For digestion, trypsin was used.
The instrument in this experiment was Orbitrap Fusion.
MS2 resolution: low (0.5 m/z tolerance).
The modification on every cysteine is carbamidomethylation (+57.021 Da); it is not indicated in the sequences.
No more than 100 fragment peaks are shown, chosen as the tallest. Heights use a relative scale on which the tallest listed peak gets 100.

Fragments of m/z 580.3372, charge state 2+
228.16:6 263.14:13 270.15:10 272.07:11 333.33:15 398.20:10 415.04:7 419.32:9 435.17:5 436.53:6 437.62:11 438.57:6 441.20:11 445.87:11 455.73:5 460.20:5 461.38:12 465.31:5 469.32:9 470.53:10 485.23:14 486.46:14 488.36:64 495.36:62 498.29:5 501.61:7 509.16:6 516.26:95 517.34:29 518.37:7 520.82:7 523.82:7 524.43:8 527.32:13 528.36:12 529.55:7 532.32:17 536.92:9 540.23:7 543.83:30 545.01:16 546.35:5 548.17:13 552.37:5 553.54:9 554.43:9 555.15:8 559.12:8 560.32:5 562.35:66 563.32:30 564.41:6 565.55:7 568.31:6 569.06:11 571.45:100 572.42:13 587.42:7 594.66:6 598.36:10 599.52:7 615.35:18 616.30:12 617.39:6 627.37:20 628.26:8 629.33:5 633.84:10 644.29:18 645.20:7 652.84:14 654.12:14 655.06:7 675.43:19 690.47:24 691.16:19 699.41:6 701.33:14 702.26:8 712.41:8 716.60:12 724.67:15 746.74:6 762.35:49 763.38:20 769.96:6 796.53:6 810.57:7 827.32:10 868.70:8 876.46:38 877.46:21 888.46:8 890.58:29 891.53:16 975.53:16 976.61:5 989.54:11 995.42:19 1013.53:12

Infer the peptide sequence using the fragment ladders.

Precursor m/z 580.3372, charge 2+, neutral mass 1158.660 Da.

Series: y; read from: C-terminus; start: water plus a proton (19.018):
y? 333.33: +314.31 = possibly K/Q + W
y? 461.38: +128.05 = K/Q
y? 562.35: +100.97 = T
y? 675.43: +113.08 = L/I
y? 762.35: +86.92 = S
y? 890.58: +128.23 = K/Q
y? 989.54: +98.96 = V
The last y ion falls 170.13 short of MH+, which corresponds to possibly A + V, or G + L/I

Here is the b series, read from the N-terminus and starting from a proton (1.007):
b? 270.15: +269.14 = possibly L/I + R
b? 398.20: +128.05 = K/Q
b? 485.23: +87.03 = S
b? 598.36: +113.13 = L/I
b? 699.41: +101.05 = T
b? 827.32: +127.91 = K/Q
b? 1013.53: +186.21 = possibly W, or A + D, or E + G, or S + V
How far from the last b ion to MH+ minus water? 128.13 = K/Q

Sequence with mass gaps: [gap 170.13]V(K/Q)SLT(K/Q)[gap 186.21](K/Q). Leu and Ile weigh the same, so both are written L.

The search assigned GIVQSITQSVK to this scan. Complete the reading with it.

170.13 Da is GI, whose residues add up to 170.106.
186.21 Da is SV, whose residues add up to 186.100.
The peptide's calculated mass is 1158.661 Da.

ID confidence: 99%
Identified fragments: 228.16 -> y2-18 | 270.15 -> b3 | 333.33 -> y3 | 398.20 -> b4 | 445.87 -> y8^2 | 461.38 -> y4 | 485.23 -> b5 | 495.36 -> y9^2 | 562.35 -> y5 | 563.32 -> y5+i | 571.45 -> p-18^2 | 598.36 -> b6 | 675.43 -> y6 | 699.41 -> b7 | 762.35 -> y7 | 763.38 -> y7+i | 810.57 -> b8-17 | 827.32 -> b8 | 890.58 -> y8 | 891.53 -> y8+i | 989.54 -> y9 | 1013.53 -> b10